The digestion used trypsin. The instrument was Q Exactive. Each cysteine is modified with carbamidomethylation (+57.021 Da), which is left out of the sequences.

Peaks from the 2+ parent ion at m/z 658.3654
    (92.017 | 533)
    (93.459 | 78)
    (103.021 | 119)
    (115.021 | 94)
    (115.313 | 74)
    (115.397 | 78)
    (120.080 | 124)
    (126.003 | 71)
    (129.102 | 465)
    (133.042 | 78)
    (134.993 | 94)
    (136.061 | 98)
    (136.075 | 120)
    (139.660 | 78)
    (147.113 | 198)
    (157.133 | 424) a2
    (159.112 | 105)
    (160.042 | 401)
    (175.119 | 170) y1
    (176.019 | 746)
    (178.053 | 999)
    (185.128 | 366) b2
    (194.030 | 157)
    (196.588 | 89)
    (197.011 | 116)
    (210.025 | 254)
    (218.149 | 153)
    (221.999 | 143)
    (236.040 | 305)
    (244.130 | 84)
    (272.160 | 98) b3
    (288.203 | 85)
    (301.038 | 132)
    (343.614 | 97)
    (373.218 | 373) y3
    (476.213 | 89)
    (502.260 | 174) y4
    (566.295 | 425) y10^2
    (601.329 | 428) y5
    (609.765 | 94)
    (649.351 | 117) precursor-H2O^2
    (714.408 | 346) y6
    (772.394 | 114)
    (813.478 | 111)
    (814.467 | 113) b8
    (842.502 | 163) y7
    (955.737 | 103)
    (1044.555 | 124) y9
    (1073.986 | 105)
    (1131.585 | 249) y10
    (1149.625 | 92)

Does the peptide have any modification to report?
No, none.

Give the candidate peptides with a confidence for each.
ALSSDKIVEPTR
Assignment confidence: high

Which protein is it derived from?
Homoserine kinase (HSK, Q8L7R2), residues 279 to 290; it is shared, with other genes numbering 4.